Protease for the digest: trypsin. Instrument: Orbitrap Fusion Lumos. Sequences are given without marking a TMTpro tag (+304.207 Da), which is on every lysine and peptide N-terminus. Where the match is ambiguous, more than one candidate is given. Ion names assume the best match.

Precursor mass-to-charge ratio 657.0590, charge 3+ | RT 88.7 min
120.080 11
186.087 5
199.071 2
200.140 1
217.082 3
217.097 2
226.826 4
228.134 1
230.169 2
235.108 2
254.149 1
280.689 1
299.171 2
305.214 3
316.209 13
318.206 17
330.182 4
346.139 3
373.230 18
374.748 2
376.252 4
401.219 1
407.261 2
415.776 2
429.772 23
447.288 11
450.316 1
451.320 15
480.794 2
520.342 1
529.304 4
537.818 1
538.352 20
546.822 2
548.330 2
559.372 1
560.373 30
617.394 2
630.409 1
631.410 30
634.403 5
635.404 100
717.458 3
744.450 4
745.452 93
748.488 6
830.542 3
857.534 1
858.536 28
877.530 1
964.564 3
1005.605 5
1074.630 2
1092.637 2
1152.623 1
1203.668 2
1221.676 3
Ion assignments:
y1 451.32
y2 538.35
y3 635.40
y3++ 318.21
y4 748.49
y4++ 374.75
y5 877.53
y6 964.56
b1 376.25
b2 447.29
b3 560.37
b4 631.41
b5 745.45
b6 858.54
b7 1005.61
b8 1092.64
b9 1221.68
y2-H2O 520.34
y3-H2O 617.39
b8-H2O 1074.63
b9-H2O 1203.67
a5 717.46
a6 830.54
internal AN 186.09
internal SE-H2O 199.07
internal NL-CO 200.14
internal SE 217.08
internal FS-H2O 217.10
internal NL 228.13
internal FS 235.11
internal LAN 299.17
F immonium 120.08
tag ion 305.21
Proposed peptide: AALANLFSELPSK (prob. 60%) or AALANIFSELPSK (prob. 35%)
The I/L forms fit the peaks equally well.
Precursor neutral mass: 1968.155 Da